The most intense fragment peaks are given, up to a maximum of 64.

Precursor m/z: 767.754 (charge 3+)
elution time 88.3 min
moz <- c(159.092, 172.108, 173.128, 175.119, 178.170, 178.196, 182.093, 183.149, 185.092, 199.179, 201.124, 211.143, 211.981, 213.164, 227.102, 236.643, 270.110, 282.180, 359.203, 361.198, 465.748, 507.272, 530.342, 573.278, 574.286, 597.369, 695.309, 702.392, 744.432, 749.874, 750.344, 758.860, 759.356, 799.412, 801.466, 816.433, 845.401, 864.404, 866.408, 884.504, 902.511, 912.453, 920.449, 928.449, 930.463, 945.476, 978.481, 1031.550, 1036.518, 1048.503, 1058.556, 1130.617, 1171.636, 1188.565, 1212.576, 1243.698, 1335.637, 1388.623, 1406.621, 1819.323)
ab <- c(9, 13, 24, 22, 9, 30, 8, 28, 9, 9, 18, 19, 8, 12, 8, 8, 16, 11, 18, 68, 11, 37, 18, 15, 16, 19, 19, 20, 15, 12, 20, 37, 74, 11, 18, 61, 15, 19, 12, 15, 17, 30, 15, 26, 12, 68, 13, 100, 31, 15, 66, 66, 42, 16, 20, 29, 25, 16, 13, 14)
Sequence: RIVEVFGTEVLLENGDINRK
Chance of being right: 99%
PTMs: none | Molecular formula: C101H169N29O32 | Calculated monoisotopic mass: 2300.2488 Da | Share of listed intensity explained: 43% | Bonds covered: 11 of 19 | Source protein: Dephospho-CoA kinase domain-containing protein (DCAKD, Q8WVC6) | Protein positions: 48-67 | Order taken from the database: R1-V5, G15-D16, I17-K20
What each peak is: 507.272 -> b9-H2O++, 530.342 -> y4, 597.369 -> b5, 702.392 -> y6, 744.432 -> b6, 799.412 -> y7-NH3, 801.466 -> b7, 816.433 -> y7, 884.504 -> b8-H2O, 902.511 -> b8, 928.449 -> y8-NH3, 945.476 -> y8, 1031.550 -> b9, 1058.556 -> y9, 1130.617 -> b10, 1171.636 -> y10, 1243.698 -> b11

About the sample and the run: The biological source of the sample is Homo sapiens. Experimental condition: material: retinal pigment epithelium, organelle-enriched fraction; clinical group: no AMD (Minnesota Grading System stage 1). Enzyme used for proteolysis: trypsin. Source instrument: Orbitrap Fusion Lumos.